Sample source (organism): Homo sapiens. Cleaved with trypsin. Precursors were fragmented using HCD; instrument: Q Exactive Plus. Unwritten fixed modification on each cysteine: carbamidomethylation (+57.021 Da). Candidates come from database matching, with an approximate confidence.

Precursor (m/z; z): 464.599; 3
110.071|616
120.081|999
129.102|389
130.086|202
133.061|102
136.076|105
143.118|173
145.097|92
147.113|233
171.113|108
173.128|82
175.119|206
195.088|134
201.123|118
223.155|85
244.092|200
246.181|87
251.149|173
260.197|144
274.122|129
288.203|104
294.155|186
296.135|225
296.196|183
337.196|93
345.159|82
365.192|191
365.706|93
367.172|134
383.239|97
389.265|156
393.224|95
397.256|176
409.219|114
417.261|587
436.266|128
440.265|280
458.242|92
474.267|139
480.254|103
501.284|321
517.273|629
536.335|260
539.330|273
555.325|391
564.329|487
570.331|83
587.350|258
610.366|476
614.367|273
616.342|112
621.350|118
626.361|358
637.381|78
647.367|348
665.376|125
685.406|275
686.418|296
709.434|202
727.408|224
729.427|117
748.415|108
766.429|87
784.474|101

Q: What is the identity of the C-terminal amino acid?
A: Lysine, K.

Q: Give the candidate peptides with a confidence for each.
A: RLFFTTASAHLK
Posterior probability: 99%

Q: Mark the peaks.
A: 120.08: imm. F, 110.07: imm. H, 417.26: b3, 564.33: b4, 555.33: y5, 129.10: y1-H2O, 626.36: y6, 647.37: b5-H2O, 536.34: a4, 147.11: y1, 296.14: int. SAH, 727.41: y7, 130.09: y1-NH3, 397.26: y3, 389.27: a3, 260.20: y2, 367.17: int. ASAH, 665.38: b5, 409.22: int. SAHL, 748.42: b6-H2O, 766.43: b6, 637.38: a5
Looks chimeric with: KVLCLAVAVGHVK [z=3] - 246.18: y2, 383.24: y3, 501.28: b4, 539.33: y5, 610.37: y6, 614.37: b5, 685.41: b6, 709.43: y7, 784.47: b7